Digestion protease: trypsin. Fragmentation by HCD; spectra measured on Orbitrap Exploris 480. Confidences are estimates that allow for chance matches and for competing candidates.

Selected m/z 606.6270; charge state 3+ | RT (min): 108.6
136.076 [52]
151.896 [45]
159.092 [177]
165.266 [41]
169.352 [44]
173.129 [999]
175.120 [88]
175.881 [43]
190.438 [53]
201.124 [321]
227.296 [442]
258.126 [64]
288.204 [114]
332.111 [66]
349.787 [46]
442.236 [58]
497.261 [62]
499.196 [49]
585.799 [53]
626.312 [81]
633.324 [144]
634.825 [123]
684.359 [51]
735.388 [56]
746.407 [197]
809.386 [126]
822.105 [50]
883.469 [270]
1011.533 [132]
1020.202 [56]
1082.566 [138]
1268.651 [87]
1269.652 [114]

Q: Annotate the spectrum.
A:
m/z 175.120: y1
m/z 288.204: y2
m/z 633.324: y5
m/z 746.407: y6
m/z 883.469: y7
m/z 442.236: y7^2
m/z 1011.533: y8
m/z 1082.566: y9
m/z 1268.651: y10
m/z 634.825: y10^2
m/z 684.359: y11^2
m/z 809.386: y13^2
m/z 201.124: b2
m/z 497.261: y8-H2O^2
m/z 626.312: y10-NH3^2
m/z 332.111: b3-H2O
m/z 173.129: a2
m/z 258.126: internal WA
m/z 159.092: Imm-W
m/z 1269.652: y10 M+1

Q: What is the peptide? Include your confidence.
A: SLC(+45.99)TVWAQHLSEELR - 0.99

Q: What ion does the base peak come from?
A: m/z 173.129 represents a2, namely the first 2 residues (SL), charge 1+, minus CO.